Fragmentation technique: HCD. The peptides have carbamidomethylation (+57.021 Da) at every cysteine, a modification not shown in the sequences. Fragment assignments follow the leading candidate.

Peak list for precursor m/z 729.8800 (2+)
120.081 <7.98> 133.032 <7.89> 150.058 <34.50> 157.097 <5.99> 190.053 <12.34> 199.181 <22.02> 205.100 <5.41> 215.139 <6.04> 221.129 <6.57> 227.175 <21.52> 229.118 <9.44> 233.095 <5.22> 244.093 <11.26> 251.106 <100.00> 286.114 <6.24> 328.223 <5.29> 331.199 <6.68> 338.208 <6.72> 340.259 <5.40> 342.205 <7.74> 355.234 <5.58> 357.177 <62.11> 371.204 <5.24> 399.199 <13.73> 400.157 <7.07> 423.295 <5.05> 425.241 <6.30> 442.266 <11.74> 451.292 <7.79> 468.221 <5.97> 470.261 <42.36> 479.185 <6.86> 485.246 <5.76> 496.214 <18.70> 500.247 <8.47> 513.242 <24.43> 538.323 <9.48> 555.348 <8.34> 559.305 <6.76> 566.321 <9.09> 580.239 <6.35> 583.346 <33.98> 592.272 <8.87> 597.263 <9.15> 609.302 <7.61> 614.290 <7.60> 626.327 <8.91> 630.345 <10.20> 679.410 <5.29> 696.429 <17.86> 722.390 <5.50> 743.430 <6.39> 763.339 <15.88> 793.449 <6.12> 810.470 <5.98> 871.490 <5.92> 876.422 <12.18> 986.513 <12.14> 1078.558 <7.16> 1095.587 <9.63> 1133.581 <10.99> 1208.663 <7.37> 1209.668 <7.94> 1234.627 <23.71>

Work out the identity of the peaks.
y1 +M 150.058, y2 +T 251.106, y5 +NNI 592.272, y7 +NG 763.339, y8 +L 876.422, b2 +LD 229.118, b3 +Q 357.177, b4 +I 470.261, b5 +L 583.346, b6 +L 696.429, b7 +N 810.470, b10 +GNN 1095.587, b11 +I 1208.663, y2-H2O 233.095, b5-NH3 566.321, b7-NH3 793.449, b10-NH3 1078.558, a4 442.266, a5 555.348, int IL-CO 199.181, int IT 215.139, int IL 227.175, int DQ 244.093, int NGN 286.114, int ILL 340.259, int QIL 355.234, int LNGN 399.199, int NGNN 400.157, b11 isotope 1209.668

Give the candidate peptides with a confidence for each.
LDQILLNGNNITM
Match probability: 0.90

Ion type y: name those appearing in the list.
y1, y2, y5, y7 and y8.